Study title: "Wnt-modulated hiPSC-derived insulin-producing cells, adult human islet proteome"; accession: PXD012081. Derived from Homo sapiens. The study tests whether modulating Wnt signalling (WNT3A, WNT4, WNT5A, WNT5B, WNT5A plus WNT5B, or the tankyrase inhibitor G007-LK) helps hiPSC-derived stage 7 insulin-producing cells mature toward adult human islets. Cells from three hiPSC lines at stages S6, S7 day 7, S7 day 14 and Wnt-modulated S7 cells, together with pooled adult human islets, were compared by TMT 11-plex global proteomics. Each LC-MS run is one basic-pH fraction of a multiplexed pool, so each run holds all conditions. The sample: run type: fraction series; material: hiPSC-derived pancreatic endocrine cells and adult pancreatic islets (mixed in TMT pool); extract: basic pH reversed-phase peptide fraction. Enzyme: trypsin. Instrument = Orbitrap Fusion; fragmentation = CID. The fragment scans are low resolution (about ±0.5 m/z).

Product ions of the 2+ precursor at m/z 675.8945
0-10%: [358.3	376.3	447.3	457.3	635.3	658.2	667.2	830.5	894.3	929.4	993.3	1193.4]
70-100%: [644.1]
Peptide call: (tmt)-QVSNM(ox)VAK(tmt)
P(correct): 0.90
Modified residues: a TMT 6/10/11-plex tag on the N-terminus, oxidation on M5 and a TMT 6/10/11-plex tag on K8
Formula: C52[13C]8H105N13[15N]2O17S
Monoisotopic mass: 1349.7743 Da
Error: +0.1 ppm
Explained intensity: 4%
Bond coverage: 3 of 7
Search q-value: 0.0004
Protein match: DNA-dependent protein kinase catalytic subunit (PRKDC, P78527)
Observed mass: 1349.774 Da
Order not shown by the fragments: Q1-V2, S3-V6
Annotated peaks:
376.3  y(1)
447.3  y(2)
457.3  b(2)